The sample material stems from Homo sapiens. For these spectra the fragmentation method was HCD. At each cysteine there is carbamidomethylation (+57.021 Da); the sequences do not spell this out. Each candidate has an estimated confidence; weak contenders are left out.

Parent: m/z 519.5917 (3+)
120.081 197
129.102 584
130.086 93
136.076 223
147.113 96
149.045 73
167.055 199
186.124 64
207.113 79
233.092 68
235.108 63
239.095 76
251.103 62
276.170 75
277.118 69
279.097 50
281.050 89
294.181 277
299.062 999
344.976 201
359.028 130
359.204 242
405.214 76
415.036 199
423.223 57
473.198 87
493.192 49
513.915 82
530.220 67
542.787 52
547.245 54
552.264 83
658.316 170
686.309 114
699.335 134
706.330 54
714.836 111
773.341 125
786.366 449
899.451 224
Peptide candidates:
1. KNDDGKLSFEEFK, probability 0.99
Modified residues: none; Elemental formula: C69H105N17O24; Calculated monoisotopic mass: 1555.7518 Da; Share of listed intensity explained: 48%; Cleavages seen: 10 of 12; Protein: N-terminal EF-hand calcium-binding protein 1 (NECAB1, Q8N987); Species: Homo sapiens; Order taken from the database: N2-D4
Assignments:
  129.10 y1-H2O
  786.37 y6
  294.18 y2
  899.45 y7
  120.08 immonium F
  658.32 b6
  699.34 y5
  714.84 y12(2+)
  147.11 y1
  130.09 y1-NH3
  473.20 b4
  552.26 y4
  513.92 precursor-NH3(3+)
  405.21 y3-H2O
  276.17 y2-H2O
  530.22 b5
  423.22 y3
  542.79 y9(2+)
  493.19 internal-SFEE